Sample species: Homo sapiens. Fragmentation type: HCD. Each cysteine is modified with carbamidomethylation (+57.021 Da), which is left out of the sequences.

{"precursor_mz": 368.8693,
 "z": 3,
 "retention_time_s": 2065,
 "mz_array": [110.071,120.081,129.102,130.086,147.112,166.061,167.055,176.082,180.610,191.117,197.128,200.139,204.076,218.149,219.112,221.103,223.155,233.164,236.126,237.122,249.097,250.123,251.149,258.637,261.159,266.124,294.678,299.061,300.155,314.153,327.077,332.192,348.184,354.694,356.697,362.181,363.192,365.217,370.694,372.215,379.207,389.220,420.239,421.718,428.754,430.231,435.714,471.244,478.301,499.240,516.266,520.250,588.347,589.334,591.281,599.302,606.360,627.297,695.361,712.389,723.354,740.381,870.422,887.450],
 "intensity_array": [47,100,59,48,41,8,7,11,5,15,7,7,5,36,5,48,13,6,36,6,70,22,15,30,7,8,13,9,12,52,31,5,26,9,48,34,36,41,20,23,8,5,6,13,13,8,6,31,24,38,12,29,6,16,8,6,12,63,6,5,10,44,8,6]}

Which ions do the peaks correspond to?
y1 147.112 | y2 218.149 | y3 365.217 | y4 478.301 | y5 606.360 | y6²⁺ 372.215 | y7²⁺ 428.754 | b2 249.097 | b3 362.181 | b4 499.240 | b4²⁺ 250.123 | b5 627.297 | b5²⁺ 314.153 | b6 740.381 | b6²⁺ 370.694 | b7 887.450 | y1-H2O 129.102 | y1-NH3 130.086 | y2-H2O 200.139 | y5-NH3 589.334 | y7-NH3²⁺ 420.239 | b6-NH3 723.354 | b7-NH3 870.422 | b7-NH3²⁺ 435.714 | a2 221.103 | a4 471.244 | a5 599.302 | a6 712.389 | prec-NH3³⁺ 363.192 | int. FA-CO 191.117 | int. FA 219.112 | int. HL-CO 223.155 | int. LF-CO 233.164 | int. HL 251.149 | int. LF 261.159 | int. HQ 266.124 | int. LHQ 379.207 | int. QLF 389.220 | int. HLHQ 516.266 | imm H 110.071 | imm F 120.081

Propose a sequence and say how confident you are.
#1 [Gln->pyro-Glu]-QHLHQLFAK: 99%

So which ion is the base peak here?
At m/z 120.081: imm F, corresponding to the immonium ion of phenylalanine.